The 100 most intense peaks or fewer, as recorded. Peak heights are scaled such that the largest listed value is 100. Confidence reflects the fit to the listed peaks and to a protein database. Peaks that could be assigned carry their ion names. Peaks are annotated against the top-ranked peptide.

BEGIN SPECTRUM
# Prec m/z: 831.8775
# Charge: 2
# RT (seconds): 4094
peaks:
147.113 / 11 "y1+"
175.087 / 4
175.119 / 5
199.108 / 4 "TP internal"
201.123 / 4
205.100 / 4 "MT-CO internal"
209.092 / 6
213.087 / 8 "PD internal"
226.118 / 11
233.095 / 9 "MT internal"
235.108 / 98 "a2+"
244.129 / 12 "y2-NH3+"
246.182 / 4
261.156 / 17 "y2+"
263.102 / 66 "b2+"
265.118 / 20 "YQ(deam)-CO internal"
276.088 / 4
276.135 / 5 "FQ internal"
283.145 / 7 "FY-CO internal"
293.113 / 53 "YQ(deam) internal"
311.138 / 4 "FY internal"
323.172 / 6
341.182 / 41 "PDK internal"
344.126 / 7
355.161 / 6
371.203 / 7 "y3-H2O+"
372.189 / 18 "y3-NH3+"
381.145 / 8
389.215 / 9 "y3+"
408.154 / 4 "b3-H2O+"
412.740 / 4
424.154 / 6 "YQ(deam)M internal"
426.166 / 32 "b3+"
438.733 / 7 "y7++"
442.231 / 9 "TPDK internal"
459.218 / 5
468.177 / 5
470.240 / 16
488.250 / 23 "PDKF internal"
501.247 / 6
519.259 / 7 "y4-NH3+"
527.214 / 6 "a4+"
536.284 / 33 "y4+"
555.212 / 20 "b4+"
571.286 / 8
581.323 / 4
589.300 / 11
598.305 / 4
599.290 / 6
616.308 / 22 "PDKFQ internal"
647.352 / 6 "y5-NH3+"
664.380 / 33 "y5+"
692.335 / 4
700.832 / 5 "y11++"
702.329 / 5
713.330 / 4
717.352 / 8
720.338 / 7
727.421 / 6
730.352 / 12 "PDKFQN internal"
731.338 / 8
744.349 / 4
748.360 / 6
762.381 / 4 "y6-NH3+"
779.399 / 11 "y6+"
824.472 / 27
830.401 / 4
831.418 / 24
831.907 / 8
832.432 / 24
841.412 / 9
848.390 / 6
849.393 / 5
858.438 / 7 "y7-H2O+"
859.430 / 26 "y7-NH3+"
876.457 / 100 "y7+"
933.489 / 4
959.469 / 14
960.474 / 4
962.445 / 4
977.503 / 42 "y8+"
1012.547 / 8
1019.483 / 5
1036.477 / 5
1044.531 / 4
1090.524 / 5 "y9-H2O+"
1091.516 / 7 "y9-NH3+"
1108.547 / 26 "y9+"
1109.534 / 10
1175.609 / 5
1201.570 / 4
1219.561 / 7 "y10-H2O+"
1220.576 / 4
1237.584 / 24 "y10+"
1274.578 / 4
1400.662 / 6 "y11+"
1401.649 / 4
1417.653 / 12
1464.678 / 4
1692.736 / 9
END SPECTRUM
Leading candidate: DFYQ(deam)MTPDKFQNK [99%]
Chemical formula: C75H107N17O24S; Calculated mass: 1661.7396 Da; Matched intensity: 69%; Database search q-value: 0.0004; Protein match: Alpha-1,4 glucan phosphorylase (g.41785, A0A1B6EN98); Stretches of unproven order: D1-F2

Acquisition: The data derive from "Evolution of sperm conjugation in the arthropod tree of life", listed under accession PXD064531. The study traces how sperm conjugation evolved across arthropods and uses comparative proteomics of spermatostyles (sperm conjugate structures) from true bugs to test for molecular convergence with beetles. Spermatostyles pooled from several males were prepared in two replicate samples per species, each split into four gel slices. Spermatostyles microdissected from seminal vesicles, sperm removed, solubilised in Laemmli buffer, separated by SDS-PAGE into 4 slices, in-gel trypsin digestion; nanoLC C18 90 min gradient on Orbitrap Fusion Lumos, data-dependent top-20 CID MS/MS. Recorded for this sample: organism: Cuerna striata; material: spermatostyles (pooled from several males); extract: SDS-PAGE gel slice, in-gel tryptic digest; fraction: gel slice 2. The digestion used trypsin. Mass spectrometer used: Orbitrap Fusion Lumos.